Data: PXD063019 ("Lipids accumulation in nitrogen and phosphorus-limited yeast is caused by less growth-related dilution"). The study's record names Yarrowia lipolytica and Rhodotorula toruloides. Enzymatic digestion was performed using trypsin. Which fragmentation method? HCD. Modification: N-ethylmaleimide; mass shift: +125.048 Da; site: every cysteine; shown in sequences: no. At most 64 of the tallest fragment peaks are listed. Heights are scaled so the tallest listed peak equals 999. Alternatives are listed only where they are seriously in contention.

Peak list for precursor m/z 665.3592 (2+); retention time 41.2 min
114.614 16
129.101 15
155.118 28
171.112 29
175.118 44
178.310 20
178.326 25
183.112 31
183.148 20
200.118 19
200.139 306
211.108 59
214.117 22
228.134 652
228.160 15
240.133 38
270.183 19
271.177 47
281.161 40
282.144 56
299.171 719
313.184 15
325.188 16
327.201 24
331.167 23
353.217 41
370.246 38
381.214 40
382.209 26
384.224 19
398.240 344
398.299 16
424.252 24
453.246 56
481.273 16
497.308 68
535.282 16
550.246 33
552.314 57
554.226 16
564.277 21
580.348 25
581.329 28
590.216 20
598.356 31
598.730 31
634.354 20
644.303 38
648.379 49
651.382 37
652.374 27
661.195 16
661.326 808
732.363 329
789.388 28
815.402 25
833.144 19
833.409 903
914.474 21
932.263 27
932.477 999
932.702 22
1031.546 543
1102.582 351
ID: NLAVVTAPGSTGSR, 0.99
Modifications: none; Calculated monoisotopic mass: 1328.7048 Da; Precursor error: -0.7 ppm; Bonds covered: 8 of 13; From protein: Uncharacterized protein (FGENESH: predicted gene_17.113, A0A0K3CP54); Position in protein: 372-385; Protein's organism: Rhodotorula toruloides; Termini: one end was not made by the enzyme; Order not shown by the fragments: N1-L2, G9-S13
Ions assigned: 171.112 [int AV], 175.118 [y1], 200.139 [a2], 211.108 [b2-NH3], 228.134 [b2], 270.183 [int AVV], 271.177 [a3], 281.161 [b3-H2O], 282.144 [b3-NH3], 299.171 [b3], 331.167 [y7++], 370.246 [a4], 381.214 [b4-NH3], 398.240 [b4], 497.308 [b5], 564.277 [y6], 580.348 [b6-H2O], 581.329 [b6-NH3], 598.356 [b6], 644.303 [y7-NH3], 651.382 [b7-H2O], 661.326 [y7], 732.363 [y8], 815.402 [y9-H2O], 833.409 [y9], 914.474 [y10-H2O], 932.477 [y10], 1031.546 [y11], 1102.582 [y12]